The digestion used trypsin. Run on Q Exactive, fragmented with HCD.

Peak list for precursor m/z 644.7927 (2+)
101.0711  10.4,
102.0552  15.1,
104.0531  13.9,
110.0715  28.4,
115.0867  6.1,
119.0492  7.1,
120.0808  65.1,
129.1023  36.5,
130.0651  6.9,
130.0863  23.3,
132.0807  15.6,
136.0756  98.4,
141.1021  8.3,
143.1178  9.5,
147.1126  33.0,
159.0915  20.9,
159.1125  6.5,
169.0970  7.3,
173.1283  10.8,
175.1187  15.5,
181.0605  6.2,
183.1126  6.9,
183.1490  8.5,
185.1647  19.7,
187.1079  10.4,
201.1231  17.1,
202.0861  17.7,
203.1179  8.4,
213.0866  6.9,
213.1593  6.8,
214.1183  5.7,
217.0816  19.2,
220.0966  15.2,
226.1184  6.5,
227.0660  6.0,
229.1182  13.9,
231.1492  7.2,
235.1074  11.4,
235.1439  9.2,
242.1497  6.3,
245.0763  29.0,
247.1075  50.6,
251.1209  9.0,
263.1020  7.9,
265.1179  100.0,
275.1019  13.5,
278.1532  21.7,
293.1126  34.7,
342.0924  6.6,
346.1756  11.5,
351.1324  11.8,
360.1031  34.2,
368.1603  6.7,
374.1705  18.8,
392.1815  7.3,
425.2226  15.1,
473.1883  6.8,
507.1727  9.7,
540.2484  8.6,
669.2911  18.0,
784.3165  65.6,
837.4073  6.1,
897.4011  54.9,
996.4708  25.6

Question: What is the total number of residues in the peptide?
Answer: Residue count: 10.

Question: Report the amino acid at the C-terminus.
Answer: Lysine (K)

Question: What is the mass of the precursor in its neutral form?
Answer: 1287.571 Da, found by subtracting 1.00728 from the m/z and multiplying the difference by 2.

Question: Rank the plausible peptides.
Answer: {"EYVIDEDFMK": 0.99}

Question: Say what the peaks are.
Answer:
ion	m/z
a1	102.06
immonium M	104.05
immonium F	120.08
y1-H2O	129.10
y1-NH3	130.09
immonium Y	136.08
y1	147.11
int. VI-CO	185.16
int. ID-CO	201.12
int. VI	213.16
int. DE-CO	217.08
int. DE-H2O	227.07
int. ID	229.12
int. DF-CO	235.11
int. DE	245.08
int. DF	263.10
a2	265.12
b2-H2O	275.10
y2	278.15
b2	293.11
int. DED-H2O	342.09
int. DED	360.10
b3-H2O	374.17
b3	392.18
y3	425.22
int. IDED	473.19
int. DEDF	507.17
y4	540.25
y5	669.29
y6	784.32
y7	897.40
y8	996.47

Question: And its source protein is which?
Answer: BMA-RPT-4 (bma-rpt-4, A0A0K0JAR2), residues 368 to 377.

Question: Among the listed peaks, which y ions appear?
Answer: y1, y2, y3, y4, y5, y6, y7 and y8.

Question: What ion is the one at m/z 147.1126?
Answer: The ion y1 gives the peak at m/z 147.1126; it corresponds to the last residue (K), charge 1+.

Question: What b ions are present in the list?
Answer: b2 and b3.